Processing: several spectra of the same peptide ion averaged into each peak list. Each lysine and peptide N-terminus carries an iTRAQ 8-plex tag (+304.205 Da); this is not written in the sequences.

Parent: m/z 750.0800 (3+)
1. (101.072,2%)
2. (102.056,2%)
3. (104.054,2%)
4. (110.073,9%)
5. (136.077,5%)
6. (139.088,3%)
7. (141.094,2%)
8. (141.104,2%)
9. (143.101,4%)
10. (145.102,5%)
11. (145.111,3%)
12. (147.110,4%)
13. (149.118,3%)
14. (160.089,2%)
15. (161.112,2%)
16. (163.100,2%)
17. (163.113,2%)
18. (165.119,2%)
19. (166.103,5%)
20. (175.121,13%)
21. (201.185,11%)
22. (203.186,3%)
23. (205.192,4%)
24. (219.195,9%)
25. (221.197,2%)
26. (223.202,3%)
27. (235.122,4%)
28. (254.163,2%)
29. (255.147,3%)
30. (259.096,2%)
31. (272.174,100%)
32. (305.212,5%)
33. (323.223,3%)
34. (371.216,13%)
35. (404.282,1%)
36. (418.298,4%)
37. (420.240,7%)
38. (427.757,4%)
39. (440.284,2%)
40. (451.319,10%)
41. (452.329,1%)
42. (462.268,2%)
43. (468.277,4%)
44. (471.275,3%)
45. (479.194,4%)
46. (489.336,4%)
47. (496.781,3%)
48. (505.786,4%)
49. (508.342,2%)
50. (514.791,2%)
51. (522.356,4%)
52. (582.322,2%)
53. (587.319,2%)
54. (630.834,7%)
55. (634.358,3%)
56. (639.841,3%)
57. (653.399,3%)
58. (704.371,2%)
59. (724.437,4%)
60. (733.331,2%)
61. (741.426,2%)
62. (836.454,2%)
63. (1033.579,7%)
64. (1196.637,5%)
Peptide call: IAHDISSYSFVAMAK - 0.99
Modifications: only the fixed ones
Formula: C88[13C]14H162N24[15N]2O28S
Calculated mass: 2247.2183 Da
Explained intensity: 27%
Bond coverage: 11 of 14
Residues the ladder does not order: H3-D4, Y8-S9, F10-V11
Identified fragments: b_4(2+) = 371.216; y_1 = 451.319; imm H = 110.073; b_9-H2O(2+) = 630.834; cleaved tag = 305.212; imm Y = 136.077; b_7-H2O(2+) = 505.786; y_2 = 522.356; b_2 = 489.336; b_5(2+) = 427.757; b_1 = 418.298; y_4 = 724.437; b_6(2+) = 471.275; y_3 = 653.399; b_9(2+) = 639.841; b_4 = 741.426; imm M = 104.054; b_10-H2O(2+) = 704.371; b_7(2+) = 514.791; b_6-H2O(2+) = 462.268; b_8-H2O(2+) = 587.319; y_1+i = 452.329

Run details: The sample derives from Escherichia coli. Fragmentation technique: HCD.